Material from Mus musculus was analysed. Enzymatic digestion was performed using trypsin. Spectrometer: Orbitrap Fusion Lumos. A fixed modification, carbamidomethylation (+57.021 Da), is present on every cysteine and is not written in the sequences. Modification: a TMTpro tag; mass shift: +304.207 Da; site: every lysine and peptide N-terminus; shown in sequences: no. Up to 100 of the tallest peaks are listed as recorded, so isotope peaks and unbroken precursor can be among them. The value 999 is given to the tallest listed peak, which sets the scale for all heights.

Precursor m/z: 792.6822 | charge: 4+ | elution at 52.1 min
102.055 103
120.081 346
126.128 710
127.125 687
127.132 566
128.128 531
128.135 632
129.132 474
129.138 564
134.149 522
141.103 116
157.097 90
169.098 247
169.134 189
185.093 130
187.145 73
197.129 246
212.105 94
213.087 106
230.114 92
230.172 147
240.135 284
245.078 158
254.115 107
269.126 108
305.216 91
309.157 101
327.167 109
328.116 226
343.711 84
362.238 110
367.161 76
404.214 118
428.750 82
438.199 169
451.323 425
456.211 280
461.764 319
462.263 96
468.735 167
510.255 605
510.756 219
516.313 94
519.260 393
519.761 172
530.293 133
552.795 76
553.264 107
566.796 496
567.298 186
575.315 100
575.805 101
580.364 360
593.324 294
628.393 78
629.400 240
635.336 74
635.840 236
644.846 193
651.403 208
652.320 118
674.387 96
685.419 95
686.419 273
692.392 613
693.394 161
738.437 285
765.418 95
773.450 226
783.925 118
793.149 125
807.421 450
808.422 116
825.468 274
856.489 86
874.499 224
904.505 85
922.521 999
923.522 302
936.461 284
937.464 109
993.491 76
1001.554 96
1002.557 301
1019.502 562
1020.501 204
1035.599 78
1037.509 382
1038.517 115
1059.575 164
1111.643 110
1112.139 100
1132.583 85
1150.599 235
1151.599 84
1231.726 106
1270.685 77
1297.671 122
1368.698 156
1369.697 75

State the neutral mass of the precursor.
Multiplying (m/z − 1.00728) by 4 gives a neutral mass of 3166.700 Da.

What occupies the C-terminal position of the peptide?
K, lysine.

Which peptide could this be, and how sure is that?
GSGSVDETLFALPAASEPVIPSSAEK - 99%

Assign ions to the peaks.
102.055 imm(E), 120.081 imm(F), 126.128 reporter ion, 127.125 reporter ion, 127.132 reporter ion, 128.128 reporter ion, 128.135 reporter ion, 129.132 reporter ion, 129.138 reporter ion, 134.149 reporter ion, 141.103 PA-CO internal, 157.097 PS-CO internal, 169.098 PA internal, 169.134 PV-CO internal, 185.093 PS internal, 197.129 PV internal, 212.105 AAS-H2O internal, 230.114 AAS internal, 240.135 PAA internal, 245.078 DE internal, 305.216 intact tag, 327.167 PAAS internal, 362.238 b1, 451.323 y1, 456.211 PAASE internal, 461.764 y6++, 462.263 y6++ M+1, 553.264 PAASEP internal, 575.315 b4-H2O, 580.364 y2, 593.324 b4, 651.403 y3, 674.387 b5-H2O, 692.392 b5, 693.394 b5 M+1, 738.437 y4, 807.421 b6, 808.422 b6 M+1, 825.468 y5, 904.505 y6-H2O, 922.521 y6, 923.522 y6 M+1, 936.461 b7, 937.464 b7 M+1, 1019.502 b8-H2O, 1020.501 b8-H2O M+1, 1035.599 y7, 1037.509 b8, 1038.517 b8 M+1, 1132.583 b9-H2O, 1150.599 b9, 1151.599 b9 M+1, 1231.726 y9, 1297.671 b10, 1368.698 b11, 1369.697 b11 M+1

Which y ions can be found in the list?
y1, y2, y3, y4, y5, y6, y7 and y9.

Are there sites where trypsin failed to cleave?
None were missed.

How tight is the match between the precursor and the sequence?
Error +3.2 ppm vs. calculated m/z 792.6796.

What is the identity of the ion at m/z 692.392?
The m/z 692.392 peak is b5, meaning the first 5 residues (GSGSV), charge 1+.